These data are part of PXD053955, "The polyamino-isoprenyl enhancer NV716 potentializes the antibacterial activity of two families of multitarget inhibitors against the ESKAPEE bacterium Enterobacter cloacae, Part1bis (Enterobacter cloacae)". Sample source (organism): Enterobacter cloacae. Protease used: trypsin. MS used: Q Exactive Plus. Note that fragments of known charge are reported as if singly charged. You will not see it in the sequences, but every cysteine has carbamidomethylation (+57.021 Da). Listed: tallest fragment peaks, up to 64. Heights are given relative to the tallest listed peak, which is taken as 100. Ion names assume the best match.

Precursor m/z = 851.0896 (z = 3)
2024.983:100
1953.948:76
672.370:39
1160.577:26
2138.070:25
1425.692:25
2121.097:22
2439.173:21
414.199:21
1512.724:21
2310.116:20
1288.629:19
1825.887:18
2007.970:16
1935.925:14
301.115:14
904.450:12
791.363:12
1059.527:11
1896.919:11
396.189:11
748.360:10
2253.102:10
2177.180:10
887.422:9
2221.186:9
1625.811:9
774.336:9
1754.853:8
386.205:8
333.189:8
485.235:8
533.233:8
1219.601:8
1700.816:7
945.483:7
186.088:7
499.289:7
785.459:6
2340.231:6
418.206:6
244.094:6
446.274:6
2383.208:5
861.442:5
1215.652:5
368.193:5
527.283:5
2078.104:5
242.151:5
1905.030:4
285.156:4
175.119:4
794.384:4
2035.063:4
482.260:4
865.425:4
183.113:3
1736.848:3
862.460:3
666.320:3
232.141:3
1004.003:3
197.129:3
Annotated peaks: 175.119: y_1 +R, 232.141: y_2 +G, 333.189: y_3 +T, 446.274: y_4 +I, 672.370: y_6 +PE, 785.459: y_7 +L, 945.483: y_8 +C, 1059.527: y_9 +N, 1160.577: y_10 +T, 1288.629: y_11 +Q, 1425.692: y_12 +H, 1512.724: y_13 +S, 1625.811: y_14 +L, 1754.853: y_15 +E, 1825.887: y_16 +A, 1896.919: y_17 +A, 1953.948: y_18 +G, 2024.983: y_19 +A, 2138.070: y_20 +I, 2253.102: y_21 +D, 2310.116: y_22 +G, 1219.601: y_24(2+) +GA, 242.151: b_3 +IGA, 414.199: b_5 +GD, 527.283: b_6 +I, 748.360: y_13-NH3(2+), 1736.848: y_15-H2O, 904.450: y_16-H2O(2+), 1935.925: y_18-H2O, 2007.970: y_19-NH3, 396.189: b_5-H2O, 386.205: a_5, 499.289: a_6, 186.088: int GAG, 244.094: int AGD, 301.115: int GAGD
Top hit: IGAGDIAGAAELSHQTNCLPEITGR
Est. probability: 99%
Could also be: -
Elemental formula: C106H175N33O38S
Theoretical neutral mass: 2550.2496 Da
Share of listed intensity explained: 76%
Cleavages seen: 22 of 24
Protein's organism: Enterobacter cloacae
Observed mass: 2550.247 Da
Residues whose order the peaks leave open: G2-A3, P20-E21